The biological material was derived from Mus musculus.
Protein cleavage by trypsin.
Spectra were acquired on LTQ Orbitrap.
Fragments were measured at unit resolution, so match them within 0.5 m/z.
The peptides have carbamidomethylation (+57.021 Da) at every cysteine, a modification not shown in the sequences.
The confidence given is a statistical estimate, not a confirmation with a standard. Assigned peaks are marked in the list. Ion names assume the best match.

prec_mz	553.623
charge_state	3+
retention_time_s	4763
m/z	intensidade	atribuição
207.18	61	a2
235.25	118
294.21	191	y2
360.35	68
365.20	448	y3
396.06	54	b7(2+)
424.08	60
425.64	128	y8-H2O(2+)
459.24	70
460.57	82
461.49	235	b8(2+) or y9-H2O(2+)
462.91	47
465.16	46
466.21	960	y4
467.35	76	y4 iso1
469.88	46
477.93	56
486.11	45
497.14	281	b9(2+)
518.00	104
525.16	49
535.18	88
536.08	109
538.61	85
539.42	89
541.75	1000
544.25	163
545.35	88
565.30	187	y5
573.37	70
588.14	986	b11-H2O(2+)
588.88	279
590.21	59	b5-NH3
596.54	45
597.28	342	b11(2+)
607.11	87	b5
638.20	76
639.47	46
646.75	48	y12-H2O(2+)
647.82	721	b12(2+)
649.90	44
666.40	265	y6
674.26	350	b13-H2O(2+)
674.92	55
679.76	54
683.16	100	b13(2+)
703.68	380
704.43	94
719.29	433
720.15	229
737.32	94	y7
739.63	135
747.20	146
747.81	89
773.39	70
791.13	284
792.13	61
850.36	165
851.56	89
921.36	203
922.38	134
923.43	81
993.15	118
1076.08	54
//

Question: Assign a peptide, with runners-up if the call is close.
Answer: FSNEEIAMATVTALR[Label:13C(6)]
How sure: very strong